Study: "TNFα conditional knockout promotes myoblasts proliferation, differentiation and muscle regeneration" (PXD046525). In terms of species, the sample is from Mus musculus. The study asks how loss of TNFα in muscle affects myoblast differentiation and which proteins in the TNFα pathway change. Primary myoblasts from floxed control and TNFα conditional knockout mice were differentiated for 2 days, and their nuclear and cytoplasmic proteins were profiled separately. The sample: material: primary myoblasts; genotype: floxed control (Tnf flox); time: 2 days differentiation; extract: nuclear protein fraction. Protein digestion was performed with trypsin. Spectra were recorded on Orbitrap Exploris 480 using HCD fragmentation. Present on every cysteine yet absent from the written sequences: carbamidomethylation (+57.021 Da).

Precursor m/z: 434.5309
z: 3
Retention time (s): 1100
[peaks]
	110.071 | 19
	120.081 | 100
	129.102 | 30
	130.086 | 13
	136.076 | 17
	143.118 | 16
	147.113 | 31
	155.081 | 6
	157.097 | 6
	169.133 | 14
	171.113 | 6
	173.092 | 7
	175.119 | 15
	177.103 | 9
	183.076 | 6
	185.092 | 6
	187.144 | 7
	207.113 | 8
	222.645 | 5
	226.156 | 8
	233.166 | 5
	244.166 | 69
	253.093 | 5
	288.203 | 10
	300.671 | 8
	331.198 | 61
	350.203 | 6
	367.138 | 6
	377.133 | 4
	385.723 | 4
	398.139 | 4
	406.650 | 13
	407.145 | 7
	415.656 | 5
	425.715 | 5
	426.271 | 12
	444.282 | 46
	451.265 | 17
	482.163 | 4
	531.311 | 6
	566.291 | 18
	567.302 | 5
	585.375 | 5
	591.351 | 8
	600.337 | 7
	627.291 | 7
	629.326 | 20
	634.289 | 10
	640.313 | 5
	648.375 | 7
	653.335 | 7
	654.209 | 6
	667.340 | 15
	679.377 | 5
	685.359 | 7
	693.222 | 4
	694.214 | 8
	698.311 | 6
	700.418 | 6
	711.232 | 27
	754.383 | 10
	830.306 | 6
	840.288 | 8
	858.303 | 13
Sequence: NDHN(+0.98)GDGFISPK
Confidence in the match: 0.95
Close rivals: N(+0.98)DHNGDGFISPK, probability 0.05
Mods: deamidation on N4; Precursor mass error: +1.9 ppm; Matched intensity: 59%; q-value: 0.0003; Protein: Peptidyl-prolyl cis-trans isomerase FKBP7 (Fkbp7, O54998); Location: 197-208; Species: Mus musculus; Precursor neutral mass: 1300.571 Da; Residues the ladder does not order: N1-H3, G5-D6
Explained peaks under the best match:
110.071 imm(H)
120.081 imm(F)
129.102 y1-H2O
130.086 y1-NH3
147.113 y1
157.097 y3-H2O++
185.092 internal SP
222.645 y4++
226.156 y2-H2O
244.166 y2
253.093 internal DH
331.198 y3
367.138 b3
426.271 y4-H2O
444.282 y4
482.163 b4
591.351 y5
648.375 y6
654.209 b6
693.222 b7-H2O
711.232 b7
830.306 a8
840.288 b8-H2O
858.303 b8